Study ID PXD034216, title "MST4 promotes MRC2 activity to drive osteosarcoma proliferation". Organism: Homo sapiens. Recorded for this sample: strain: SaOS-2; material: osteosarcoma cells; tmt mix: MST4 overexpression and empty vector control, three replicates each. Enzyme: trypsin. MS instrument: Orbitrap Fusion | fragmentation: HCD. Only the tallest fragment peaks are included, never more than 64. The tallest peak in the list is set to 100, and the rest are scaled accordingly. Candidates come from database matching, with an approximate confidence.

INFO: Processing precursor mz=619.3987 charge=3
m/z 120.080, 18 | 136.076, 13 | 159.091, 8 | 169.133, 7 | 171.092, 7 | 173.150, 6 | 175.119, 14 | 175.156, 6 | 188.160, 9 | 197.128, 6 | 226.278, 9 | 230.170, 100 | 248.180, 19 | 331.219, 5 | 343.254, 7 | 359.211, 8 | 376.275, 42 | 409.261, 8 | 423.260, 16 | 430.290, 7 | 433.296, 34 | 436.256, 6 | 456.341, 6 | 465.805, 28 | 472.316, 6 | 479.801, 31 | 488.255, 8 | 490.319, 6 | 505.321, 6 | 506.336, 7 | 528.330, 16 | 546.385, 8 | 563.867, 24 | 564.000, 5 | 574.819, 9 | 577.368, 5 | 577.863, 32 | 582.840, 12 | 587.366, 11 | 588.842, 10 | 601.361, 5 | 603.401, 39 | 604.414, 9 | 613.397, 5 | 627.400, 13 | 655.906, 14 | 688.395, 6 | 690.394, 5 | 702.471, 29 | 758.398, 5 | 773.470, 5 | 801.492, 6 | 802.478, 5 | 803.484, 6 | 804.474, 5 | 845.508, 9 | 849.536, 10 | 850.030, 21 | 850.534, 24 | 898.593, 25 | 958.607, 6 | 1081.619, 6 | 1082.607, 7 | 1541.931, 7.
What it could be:
1. (+229.16)-EEK(+229.16)LPVVGIGK(+229.16): high
PTMs: a TMT 6/10/11-plex tag on the N-terminus, a TMT 6/10/11-plex tag on K3 and a TMT 6/10/11-plex tag on K11
Precursor mass error: -0.5 ppm
Intensity explained: 54%
Protein match: tRNA:m(4)X modification enzyme TRM13 homolog (TRMT13, Q9NUP7)
Organism: Homo sapiens
Precursor neutral mass: 1855.174 Da
Residues whose order the peaks leave open: none
Labelled peaks: 230.170 [cleaved tag] | 376.275 [y1] | 603.401 [y4] | 433.296 [y2] | 577.863 [b6++] | 479.801 [b4++] | 702.471 [y5] | 898.593 [y7] | 423.260 [b3++] | 528.330 [b5++] | 655.906 [b8++] | 627.400 [b7++] | 845.508 [b3] | 546.385 [y3] | 359.211 [b1] | 488.255 [b2] | 506.336 [y8++] | 169.133 [internal PV-CO] | 958.607 [b4] | 197.128 [internal PV] | 331.219 [a1] | 613.397 [prec-H2O+++]